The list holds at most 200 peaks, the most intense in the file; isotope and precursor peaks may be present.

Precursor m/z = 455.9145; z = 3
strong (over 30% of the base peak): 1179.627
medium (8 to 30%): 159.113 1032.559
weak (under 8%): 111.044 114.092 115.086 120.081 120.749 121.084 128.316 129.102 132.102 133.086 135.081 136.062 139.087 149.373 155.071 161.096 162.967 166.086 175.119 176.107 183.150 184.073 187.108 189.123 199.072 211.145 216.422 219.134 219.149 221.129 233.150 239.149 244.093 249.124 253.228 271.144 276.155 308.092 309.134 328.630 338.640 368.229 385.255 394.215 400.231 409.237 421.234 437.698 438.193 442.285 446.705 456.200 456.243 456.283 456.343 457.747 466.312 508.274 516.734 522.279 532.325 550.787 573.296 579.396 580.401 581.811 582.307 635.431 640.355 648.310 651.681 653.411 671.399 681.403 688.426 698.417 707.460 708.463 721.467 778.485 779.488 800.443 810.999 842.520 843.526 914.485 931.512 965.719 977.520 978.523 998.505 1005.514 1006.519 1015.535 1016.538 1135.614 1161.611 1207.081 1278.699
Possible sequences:
- SVFTNERFPLR	very strong, 99%
Mods: none
Precursor mass error: +1.2 ppm
Explained intensity: 84%
Protein: 18S rRNA (guanine-N(7))-methyltransferase (BUD23, O43709)
Organism: Homo sapiens
Residues the ladder does not order: P9-L10
Marked peaks: 120.08 is imm(F), 121.08 is imm(F) isotope, 159.11 is a2, 175.12 is y1, 183.15 is int(PL-CO), 187.11 is b2, 211.15 is int(PL), 221.13 is int(FT-CO), 244.09 is int(NE), 249.12 is int(FT), 368.23 is y3-NH3, 385.26 is y3, 400.23 is y6-H2O++, 409.24 is y6++, 457.75 is y7-NH3++, 508.27 is y8-NH3++, 532.33 is y4, 671.40 is y5-NH3, 688.43 is y5, 800.44 is y6-NH3, 914.49 is y7-NH3, 931.51 is y7, 1015.54 is y8-NH3, 1016.54 is y8-NH3 isotope, 1032.56 is y8, 1161.61 is y9-H2O, 1179.63 is y9, 1278.70 is y10

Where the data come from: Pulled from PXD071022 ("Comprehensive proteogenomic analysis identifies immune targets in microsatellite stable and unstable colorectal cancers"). The sample was sourced from Homo sapiens. Conditions of this sample: material: primary tumor tissue (colon); clinical group: colorectal adenocarcinoma; extract: HLA class I peptides (W6/32 immunoprecipitation). Enzyme: none (no digestion step). Source instrument: Orbitrap Ascend.